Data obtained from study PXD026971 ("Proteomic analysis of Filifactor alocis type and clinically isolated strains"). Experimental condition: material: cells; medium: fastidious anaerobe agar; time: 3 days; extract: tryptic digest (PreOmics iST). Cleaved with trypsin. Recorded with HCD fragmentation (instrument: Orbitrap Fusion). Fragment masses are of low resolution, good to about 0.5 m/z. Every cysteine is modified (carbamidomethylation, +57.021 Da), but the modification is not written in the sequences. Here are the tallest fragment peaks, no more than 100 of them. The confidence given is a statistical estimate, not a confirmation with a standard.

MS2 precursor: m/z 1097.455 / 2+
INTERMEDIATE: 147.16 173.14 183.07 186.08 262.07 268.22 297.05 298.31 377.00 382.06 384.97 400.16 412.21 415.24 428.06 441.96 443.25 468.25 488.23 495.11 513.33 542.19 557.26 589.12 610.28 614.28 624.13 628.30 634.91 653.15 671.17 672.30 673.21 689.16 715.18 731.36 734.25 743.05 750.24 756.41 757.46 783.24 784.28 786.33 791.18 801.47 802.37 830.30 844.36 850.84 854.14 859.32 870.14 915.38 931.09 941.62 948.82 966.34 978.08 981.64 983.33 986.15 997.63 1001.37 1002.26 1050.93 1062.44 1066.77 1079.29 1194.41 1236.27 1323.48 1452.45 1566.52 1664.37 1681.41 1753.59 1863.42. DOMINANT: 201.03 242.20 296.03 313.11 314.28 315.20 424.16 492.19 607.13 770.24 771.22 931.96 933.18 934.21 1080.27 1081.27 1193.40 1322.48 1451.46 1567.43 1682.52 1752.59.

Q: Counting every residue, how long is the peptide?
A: 18 residues long.

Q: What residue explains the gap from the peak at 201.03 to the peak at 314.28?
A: Difference 113.25, in line with leucine or isoleucine (L/I) (residue mass 113.08).

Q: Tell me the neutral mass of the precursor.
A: Applying (m/z − 1.00728) × 2 yields 2192.895 Da.

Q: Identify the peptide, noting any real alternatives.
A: EAIQADDEEIFYYDDDDK (near certain)

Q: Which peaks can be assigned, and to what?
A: 147.16 -> y1; 262.07 -> y2; 377.00 -> y3; 492.19 -> y4; 607.13 -> y5; 770.24 -> y6; 933.18 -> y7; 1080.27 -> y8; 1193.40 -> y9; 1322.48 -> y10; 1451.46 -> y11; 1566.52 -> y12; 1681.41 -> y13; 1752.59 -> y14; 997.63 -> y16++; 201.03 -> b2; 314.28 -> b3; 513.33 -> b5; 628.30 -> b6; 1001.37 -> b9; 589.12 -> y5-H2O; 931.96 -> y15-H2O++; 183.07 -> b2-H2O; 296.03 -> b3-H2O; 424.16 -> b4-H2O; 495.11 -> b5-H2O; 610.28 -> b6-H2O; 854.14 -> b8-H2O; 983.33 -> b9-H2O; 173.14 -> a2; 715.18 -> a7; 844.36 -> a8; 771.22 -> y6 isotope; 934.21 -> y7 isotope; 1002.26 -> b9 isotope; 1081.27 -> y8 isotope; 1194.41 -> y9 isotope; 1323.48 -> y10 isotope; 1452.45 -> y11 isotope; 1753.59 -> y14 isotope

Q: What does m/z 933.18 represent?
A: Ion y7 is the peak at m/z 933.18: the last 7 residues (YYDDDDK), charge 1+.

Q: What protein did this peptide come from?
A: YtxH-like protein (HMPREF0389_01182, D6GSU5), residues 63 to 80.